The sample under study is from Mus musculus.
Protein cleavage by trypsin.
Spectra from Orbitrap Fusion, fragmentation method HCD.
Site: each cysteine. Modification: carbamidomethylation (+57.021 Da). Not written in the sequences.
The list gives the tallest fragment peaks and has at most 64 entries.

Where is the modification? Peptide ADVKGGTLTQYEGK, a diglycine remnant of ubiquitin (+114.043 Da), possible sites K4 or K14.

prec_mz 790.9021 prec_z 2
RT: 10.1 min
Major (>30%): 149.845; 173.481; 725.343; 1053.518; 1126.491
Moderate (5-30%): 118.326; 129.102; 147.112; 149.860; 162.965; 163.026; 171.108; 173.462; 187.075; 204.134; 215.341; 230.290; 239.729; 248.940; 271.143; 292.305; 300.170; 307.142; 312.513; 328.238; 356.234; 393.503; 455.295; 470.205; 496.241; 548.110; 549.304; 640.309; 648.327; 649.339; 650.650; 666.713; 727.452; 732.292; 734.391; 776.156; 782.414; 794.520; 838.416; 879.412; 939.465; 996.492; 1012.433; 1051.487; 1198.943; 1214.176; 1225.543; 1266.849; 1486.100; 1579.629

The modification is located at K4, i.e. ADVK[+114.0429]GGTLTQYEGK. y4 at 496.241, y6 at 725.343 and y9 at 996.492 can be explained by K4 but not by K14.

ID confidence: confident, 99%
Assigned peaks: y1-H2O at 129.102 | y1 at 147.112 | b2 at 187.075 | y2 at 204.134 | y4 at 496.241 | y11^2+ at 648.327 | y6 at 725.343 | y7 at 838.416 | y8 at 939.465 | y9 at 996.492 | y10 at 1053.518